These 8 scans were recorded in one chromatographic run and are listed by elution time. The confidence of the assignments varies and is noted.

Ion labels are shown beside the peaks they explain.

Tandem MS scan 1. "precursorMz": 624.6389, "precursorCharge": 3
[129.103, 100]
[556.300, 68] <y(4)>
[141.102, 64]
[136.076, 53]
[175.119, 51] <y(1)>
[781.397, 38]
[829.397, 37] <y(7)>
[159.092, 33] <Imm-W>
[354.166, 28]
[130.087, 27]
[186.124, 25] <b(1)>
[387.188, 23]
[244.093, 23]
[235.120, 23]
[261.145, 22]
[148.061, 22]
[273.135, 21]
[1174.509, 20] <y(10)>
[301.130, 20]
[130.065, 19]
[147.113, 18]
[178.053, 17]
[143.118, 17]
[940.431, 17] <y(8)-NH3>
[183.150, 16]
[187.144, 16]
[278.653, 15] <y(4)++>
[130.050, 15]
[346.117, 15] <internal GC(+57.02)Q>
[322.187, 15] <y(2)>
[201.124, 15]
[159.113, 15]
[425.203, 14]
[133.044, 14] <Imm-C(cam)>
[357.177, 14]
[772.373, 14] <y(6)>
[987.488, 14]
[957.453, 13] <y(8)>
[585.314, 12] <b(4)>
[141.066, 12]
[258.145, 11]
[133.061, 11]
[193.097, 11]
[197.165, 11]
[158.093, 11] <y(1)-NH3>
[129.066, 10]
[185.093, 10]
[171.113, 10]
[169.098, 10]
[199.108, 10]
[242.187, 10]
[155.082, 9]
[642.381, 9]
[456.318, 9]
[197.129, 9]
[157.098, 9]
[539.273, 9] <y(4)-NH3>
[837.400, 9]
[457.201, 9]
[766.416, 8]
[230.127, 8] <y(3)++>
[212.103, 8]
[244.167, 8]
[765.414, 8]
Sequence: (+57.02)-KVNWIGC(+57.02)QGSEPHFR
Confidence: medium, 70%
Also possible: K(+57.02)VNWIGC(+57.02)QGSEPHFR (very low, 15%); none of these (very low, 15%)
These differ only in where the modification sits.
Source protein: Sulfhydryl oxidase 1 (QSOX1, O00391)
Protein's organism: Homo sapiens

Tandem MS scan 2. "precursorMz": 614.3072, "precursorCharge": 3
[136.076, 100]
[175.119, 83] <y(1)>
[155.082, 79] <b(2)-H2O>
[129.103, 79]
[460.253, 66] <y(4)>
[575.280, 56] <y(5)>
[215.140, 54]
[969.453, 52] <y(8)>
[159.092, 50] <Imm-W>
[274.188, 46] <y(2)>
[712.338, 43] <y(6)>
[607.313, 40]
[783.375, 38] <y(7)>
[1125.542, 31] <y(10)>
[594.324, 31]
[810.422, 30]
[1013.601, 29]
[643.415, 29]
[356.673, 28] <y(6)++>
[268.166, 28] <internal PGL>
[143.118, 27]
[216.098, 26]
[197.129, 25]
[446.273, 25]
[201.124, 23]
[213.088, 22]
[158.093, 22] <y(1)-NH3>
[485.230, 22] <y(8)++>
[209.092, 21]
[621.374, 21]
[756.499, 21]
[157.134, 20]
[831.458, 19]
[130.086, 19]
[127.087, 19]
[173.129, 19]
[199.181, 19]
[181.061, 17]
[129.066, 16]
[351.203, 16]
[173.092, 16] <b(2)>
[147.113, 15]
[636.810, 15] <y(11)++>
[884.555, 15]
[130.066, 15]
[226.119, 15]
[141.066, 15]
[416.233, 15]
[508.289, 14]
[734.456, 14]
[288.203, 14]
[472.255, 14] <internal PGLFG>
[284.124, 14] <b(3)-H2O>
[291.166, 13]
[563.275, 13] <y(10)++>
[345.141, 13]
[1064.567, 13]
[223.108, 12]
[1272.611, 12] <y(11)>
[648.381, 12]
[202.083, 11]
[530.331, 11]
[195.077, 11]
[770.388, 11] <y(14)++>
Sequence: ATEPGLFGVWAHN(+0.98)GEVR
Confidence: high, 99%
Mods: deamidation on N13
Calculated mass: 1839.8904 Da
Matched intensity: 43%
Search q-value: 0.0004
Residues whose order the peaks leave open: A1-T2, P4-L6, G8-V9, G14-E15

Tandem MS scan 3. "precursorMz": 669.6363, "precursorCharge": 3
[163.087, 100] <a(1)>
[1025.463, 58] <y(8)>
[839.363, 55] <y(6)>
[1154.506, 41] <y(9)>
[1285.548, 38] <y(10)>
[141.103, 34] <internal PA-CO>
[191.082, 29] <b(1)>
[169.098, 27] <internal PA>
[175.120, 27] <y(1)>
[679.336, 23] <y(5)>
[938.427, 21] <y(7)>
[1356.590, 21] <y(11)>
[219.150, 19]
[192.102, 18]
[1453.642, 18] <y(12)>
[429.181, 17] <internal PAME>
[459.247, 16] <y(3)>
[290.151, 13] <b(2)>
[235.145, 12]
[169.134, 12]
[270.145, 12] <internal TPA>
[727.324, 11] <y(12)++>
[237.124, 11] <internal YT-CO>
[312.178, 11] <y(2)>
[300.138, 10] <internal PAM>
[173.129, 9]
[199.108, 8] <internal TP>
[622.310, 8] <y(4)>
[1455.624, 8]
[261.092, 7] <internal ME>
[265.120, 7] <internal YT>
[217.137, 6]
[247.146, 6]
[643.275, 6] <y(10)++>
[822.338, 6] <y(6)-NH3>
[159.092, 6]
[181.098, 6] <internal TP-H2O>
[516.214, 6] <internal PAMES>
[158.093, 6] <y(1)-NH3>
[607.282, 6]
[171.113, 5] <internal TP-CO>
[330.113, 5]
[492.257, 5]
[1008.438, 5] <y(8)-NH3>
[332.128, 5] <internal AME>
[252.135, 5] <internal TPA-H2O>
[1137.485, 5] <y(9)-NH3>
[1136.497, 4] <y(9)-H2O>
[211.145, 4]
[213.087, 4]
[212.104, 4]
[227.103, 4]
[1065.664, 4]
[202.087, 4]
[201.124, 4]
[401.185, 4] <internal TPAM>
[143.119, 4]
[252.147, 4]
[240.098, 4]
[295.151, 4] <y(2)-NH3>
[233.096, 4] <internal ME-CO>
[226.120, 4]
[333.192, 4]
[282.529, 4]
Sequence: (+43.01)-FVYTPAMESVC(+57.02)GYFHR
Confidence: fairly high, 90%
Mods: carbamylation on the N-terminus and carbamidomethylation on C11
Calculated mass: 2005.8815 Da
Matched intensity: 81%
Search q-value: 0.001
Source protein: Metalloproteinase inhibitor 1 (TIMP1, P01033)
Protein's organism: Homo sapiens
Residues whose order the peaks leave open: Y3-T4

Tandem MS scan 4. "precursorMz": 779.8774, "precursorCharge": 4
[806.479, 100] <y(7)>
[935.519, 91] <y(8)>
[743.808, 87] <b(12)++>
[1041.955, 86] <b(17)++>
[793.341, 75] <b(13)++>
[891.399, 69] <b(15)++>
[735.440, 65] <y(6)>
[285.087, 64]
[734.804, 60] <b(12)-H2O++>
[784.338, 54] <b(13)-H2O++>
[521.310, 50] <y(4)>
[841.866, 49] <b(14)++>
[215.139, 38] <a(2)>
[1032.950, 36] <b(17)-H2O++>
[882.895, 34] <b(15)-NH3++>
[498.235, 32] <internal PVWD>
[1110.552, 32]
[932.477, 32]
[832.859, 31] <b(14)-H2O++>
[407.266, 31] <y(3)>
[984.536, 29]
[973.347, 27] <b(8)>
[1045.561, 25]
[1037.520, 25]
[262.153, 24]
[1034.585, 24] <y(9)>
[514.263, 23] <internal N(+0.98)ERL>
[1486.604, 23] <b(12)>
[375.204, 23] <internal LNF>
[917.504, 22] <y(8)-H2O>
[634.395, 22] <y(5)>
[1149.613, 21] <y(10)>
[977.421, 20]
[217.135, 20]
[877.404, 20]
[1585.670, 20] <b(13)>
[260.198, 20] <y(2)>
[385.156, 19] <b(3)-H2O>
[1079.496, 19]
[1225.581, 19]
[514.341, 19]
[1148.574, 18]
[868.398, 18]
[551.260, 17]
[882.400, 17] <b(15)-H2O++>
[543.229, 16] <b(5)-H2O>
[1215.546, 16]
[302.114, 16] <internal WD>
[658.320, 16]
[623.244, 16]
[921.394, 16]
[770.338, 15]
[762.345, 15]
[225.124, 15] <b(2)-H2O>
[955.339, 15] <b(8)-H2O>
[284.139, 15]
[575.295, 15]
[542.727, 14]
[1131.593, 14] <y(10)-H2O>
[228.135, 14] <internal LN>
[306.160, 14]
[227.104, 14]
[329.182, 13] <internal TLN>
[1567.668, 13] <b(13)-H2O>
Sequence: ELC(+57.02)SAC(+57.02)HN(+0.98)ERLDVPVWDVEATLNFLK
Confidence: fairly high, 95%
Mods: carbamidomethylation on C3, carbamidomethylation on C6 and deamidation on N8
Calculated mass: 3115.4743 Da
Matched intensity: 71%
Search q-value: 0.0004
Source protein: Sulfhydryl oxidase 1 (QSOX1, O00391)
Protein's organism: Homo sapiens
Residues whose order the peaks leave open: E1-N8, E9-D12, L25-K26

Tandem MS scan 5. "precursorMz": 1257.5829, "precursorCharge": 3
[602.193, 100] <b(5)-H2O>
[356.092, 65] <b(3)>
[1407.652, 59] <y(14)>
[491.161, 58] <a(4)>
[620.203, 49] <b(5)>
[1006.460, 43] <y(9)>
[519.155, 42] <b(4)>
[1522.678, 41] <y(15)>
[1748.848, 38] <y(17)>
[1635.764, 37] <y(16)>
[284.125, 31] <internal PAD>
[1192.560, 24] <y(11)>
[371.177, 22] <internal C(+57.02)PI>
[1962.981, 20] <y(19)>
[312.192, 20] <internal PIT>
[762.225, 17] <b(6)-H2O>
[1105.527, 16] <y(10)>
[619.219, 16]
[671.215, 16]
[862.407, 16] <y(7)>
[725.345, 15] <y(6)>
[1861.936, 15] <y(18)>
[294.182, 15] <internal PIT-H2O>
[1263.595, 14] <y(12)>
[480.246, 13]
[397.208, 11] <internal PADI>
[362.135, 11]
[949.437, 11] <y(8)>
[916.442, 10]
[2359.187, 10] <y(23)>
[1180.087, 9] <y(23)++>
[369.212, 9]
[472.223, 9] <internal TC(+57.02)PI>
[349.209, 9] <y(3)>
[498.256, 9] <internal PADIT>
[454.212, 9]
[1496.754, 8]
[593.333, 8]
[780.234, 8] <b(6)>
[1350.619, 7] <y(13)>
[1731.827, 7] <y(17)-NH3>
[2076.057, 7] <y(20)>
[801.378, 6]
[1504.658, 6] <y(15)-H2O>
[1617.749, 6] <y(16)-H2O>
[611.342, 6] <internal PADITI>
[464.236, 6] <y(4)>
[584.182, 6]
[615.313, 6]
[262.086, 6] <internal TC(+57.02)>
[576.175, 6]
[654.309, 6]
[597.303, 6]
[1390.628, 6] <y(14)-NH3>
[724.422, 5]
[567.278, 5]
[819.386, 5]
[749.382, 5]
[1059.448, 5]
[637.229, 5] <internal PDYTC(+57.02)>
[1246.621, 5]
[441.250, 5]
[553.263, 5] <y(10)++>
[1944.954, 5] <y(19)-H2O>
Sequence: C(+39.99)PDYTC(+57.02)PITFSSPADITILLDGSASVGSHNFDTTK
Confidence: medium, 70%
Also possible: none of these (very low, 30%)

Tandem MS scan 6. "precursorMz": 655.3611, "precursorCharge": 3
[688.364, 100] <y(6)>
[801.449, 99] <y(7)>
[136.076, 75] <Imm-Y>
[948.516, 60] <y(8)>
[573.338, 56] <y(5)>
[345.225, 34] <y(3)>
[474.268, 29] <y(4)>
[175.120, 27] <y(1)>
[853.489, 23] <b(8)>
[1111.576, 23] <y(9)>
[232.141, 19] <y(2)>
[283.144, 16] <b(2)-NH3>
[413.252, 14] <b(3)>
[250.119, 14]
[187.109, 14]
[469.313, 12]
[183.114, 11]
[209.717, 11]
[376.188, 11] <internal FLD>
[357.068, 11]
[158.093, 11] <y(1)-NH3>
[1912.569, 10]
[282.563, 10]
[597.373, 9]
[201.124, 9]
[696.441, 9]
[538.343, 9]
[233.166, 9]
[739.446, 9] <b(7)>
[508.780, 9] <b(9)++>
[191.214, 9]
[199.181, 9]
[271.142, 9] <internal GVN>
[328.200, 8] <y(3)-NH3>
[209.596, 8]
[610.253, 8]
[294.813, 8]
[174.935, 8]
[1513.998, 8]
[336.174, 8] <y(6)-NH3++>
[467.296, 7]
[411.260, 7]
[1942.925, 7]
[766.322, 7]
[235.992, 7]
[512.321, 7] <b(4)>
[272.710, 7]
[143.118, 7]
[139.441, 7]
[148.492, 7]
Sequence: (+43.01)-KQIVAGVNYFLDVELGR
Confidence: fairly high, 90%
Mods: carbamylation on the N-terminus
Calculated mass: 1963.0527 Da
Matched intensity: 71%
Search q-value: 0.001
Source protein: Cystatin-C (CST3, P01034)
Protein's organism: Homo sapiens
Residues whose order the peaks leave open: K1-I3, A5-V7

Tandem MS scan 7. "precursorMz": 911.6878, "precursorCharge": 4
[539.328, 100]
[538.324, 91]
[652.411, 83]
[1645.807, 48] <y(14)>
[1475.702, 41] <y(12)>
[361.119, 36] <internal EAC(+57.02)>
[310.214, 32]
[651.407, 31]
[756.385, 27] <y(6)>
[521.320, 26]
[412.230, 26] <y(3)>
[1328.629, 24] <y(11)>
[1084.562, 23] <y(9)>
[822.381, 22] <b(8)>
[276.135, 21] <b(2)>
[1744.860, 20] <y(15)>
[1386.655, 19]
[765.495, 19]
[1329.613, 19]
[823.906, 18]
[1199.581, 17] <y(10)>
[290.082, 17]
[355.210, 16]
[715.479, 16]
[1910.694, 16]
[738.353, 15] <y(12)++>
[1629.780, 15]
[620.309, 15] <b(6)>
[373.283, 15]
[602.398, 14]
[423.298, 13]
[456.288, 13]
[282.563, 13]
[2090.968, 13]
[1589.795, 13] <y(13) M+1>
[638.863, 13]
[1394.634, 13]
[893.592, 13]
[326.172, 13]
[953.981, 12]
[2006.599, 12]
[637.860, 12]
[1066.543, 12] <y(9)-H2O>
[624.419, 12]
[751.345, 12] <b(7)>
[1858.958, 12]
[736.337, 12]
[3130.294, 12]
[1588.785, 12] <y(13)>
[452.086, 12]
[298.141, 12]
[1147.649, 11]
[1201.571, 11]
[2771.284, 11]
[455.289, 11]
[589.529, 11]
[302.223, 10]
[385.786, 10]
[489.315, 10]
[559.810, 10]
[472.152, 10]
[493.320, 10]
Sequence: FQSSAVMALQEAC(+57.02)EAYLVGLFEDTNLC(+57.02)AIH(+57.02)AK
Confidence: very low, 35%
Also possible: none of these (medium, 65%)

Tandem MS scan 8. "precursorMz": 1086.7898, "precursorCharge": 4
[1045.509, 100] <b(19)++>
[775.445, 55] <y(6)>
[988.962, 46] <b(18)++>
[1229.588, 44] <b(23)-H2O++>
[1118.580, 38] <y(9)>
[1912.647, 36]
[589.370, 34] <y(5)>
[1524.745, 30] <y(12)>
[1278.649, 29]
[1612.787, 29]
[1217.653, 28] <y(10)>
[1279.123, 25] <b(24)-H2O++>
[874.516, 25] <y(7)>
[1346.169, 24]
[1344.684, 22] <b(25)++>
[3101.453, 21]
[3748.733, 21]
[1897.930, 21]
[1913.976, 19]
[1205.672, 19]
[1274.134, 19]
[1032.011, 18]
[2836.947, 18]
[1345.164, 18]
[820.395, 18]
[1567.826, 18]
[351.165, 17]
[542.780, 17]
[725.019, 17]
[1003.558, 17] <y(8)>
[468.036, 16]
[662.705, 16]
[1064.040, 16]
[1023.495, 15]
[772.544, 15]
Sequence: AIEDTRPAGC(+57.02)AEQLVHNNLPTTSVIMC(+57.02)FVDEVWSTLLR with an M+1 precursor
Confidence: fairly high, 90%
Mods: carbamidomethylation on C10 and carbamidomethylation on C27
Calculated mass: 4342.1184 Da
Matched intensity: 50%
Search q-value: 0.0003
Source protein: Polypeptide N-acetylgalactosaminyltransferase 5 (GALNT5, Q7Z7M9)
Protein's organism: Homo sapiens
Residues whose order the peaks leave open: A1-N18, P20-I25, C27-F28, S34-R38

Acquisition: The sample was taken from Homo sapiens. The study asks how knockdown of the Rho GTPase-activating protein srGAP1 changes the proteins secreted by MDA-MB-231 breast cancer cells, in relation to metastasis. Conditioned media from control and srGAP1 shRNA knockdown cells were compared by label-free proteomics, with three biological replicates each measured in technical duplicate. Conditions of this sample: strain: MDA-MB-231; material: conditioned medium (secretome); health: breast cancer; time: 48 h conditioning. Enzyme used for proteolysis: trypsin. Measurements were performed with Q Exactive HF as the instrument.